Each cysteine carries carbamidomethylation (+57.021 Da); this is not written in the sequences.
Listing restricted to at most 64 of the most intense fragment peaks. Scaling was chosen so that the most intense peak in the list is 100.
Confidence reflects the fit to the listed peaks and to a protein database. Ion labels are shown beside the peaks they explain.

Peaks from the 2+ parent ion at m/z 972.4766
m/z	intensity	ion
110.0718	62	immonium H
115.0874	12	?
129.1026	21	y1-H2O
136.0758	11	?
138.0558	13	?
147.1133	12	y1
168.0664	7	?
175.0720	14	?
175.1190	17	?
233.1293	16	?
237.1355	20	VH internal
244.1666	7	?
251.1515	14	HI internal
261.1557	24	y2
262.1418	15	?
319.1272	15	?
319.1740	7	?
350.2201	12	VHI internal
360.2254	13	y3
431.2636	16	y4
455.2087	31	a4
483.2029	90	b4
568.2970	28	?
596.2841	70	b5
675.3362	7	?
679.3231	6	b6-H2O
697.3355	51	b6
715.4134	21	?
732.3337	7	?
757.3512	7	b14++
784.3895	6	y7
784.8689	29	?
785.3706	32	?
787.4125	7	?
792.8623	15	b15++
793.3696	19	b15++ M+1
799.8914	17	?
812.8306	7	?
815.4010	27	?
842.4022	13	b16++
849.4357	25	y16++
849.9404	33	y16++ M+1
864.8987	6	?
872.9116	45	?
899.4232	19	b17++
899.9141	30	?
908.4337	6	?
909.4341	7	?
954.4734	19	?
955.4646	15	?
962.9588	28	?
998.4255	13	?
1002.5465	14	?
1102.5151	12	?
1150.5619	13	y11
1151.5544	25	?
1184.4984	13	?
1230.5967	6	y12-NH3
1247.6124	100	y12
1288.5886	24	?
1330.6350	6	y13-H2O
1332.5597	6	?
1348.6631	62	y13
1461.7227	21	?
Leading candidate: MDVHITPGTHASEHAVNK (prob. 0.99)
Modifications: none; Elemental formula: C82H130N26O27S; Monoisotopic mass: 1942.9319 Da; Error: +3.4 ppm; Measured neutral mass: 1942.939 Da; Order not shown by the fragments: M1-D2, V3-H4, G8-A11, S12-H14

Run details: The biological source of the sample is Homo sapiens. Sample conditions: material: cell line; strain: TOV112D. Protease: trypsin. Fragmentation: HCD.